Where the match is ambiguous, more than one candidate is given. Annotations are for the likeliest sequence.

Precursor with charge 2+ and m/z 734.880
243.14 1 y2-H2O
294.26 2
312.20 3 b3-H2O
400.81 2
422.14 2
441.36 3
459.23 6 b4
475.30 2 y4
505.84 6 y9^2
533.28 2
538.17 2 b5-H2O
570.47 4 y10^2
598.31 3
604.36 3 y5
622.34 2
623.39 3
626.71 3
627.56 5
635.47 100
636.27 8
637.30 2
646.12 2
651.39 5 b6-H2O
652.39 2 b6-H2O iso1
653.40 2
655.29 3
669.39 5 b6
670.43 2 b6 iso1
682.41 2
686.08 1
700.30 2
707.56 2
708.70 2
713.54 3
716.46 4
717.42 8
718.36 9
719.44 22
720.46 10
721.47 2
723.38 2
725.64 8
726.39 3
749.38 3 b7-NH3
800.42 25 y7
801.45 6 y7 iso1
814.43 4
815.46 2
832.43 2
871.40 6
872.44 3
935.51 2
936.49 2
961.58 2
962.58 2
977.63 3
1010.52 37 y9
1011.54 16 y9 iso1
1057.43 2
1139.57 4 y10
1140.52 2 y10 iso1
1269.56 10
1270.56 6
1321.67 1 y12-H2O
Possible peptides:
  ESIEPLPVEDVNK (prob. 99%)
Modified residues: none
Formula: C64H105N15O24
Calculated mass: 1467.7457 Da
Explained intensity: 33%
Bonds covered: 5 of 12
Precursor neutral mass: 1467.745 Da
Order not fixed by the main ion series: E1-I3, P5-L6, P7-V8, D10-K13

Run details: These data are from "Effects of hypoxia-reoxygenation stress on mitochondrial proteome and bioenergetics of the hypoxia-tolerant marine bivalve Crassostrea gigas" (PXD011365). The sample is from Magallana gigas. Sample conditions: material: gill mitochondria; extract: phosphoprotein-enriched mitochondrial proteins. Enzyme used for proteolysis: trypsin. MS2 resolution: low (0.5 m/z tolerance).